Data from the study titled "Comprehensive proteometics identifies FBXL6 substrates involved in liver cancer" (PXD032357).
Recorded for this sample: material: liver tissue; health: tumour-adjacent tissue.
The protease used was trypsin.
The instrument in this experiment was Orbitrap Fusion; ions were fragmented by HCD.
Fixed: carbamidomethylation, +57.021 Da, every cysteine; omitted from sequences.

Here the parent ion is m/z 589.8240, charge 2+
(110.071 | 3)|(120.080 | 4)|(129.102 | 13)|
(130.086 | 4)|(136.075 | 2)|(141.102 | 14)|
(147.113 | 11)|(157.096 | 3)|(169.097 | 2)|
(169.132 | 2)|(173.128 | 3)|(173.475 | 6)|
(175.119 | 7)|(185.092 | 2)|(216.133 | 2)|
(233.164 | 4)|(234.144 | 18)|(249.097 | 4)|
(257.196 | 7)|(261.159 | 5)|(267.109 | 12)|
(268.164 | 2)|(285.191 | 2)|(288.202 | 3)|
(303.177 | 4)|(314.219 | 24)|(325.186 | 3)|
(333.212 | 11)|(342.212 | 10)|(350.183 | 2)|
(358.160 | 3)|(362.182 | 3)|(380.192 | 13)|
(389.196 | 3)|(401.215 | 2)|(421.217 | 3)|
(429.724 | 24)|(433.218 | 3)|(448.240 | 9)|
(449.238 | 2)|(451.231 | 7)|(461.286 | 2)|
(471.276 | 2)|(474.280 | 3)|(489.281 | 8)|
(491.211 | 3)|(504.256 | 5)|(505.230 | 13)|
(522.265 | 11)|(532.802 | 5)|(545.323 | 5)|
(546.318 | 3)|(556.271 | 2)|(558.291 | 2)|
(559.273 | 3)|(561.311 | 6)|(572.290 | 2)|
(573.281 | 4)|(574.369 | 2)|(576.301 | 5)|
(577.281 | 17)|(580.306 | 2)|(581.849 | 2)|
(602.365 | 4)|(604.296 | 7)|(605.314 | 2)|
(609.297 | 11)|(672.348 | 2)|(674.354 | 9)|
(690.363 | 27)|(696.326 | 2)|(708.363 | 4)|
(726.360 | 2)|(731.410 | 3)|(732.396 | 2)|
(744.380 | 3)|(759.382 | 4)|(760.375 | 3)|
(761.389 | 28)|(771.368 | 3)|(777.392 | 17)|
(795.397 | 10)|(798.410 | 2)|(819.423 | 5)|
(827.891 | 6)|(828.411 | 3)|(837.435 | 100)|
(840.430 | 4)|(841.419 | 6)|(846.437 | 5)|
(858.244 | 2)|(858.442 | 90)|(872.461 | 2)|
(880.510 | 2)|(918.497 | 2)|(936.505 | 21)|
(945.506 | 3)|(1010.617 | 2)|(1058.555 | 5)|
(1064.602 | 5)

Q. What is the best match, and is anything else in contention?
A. K(+114.04)VFIEDVSK
Match probability: 99%

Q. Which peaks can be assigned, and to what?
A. {"120.080": "imm(F)", "129.102": "y1-H2O", "130.086": "y1-NH3", "147.113": "y1", "216.133": "y2-H2O", "234.144": "y2", "314.219": "a2", "325.186": "b2-NH3", "333.212": "y3", "342.212": "b2", "358.160": "internal IED", "448.240": "y4", "461.286": "a3", "471.276": "b3-H2O", "489.281": "b3", "505.230": "internal FIED", "559.273": "y5-H2O", "574.369": "a4", "577.281": "y5", "602.365": "b4", "672.348": "y6-H2O", "690.363": "y6", "731.410": "b5", "819.423": "y7-H2O", "837.435": "y7", "846.437": "b6", "918.497": "y8-H2O", "936.505": "y8", "945.506": "b7"}

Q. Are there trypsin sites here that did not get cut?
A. Missed cleavages: none.

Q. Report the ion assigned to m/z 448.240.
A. m/z 448.240 is identified as y4, representing the last 4 residues (DVSK), charge 1+.

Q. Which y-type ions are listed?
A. y1, y2, y3, y4, y5, y6, y7 and y8.

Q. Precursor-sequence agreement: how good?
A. The theoretical value, m/z 589.8244, yields a relative error of -0.7 ppm.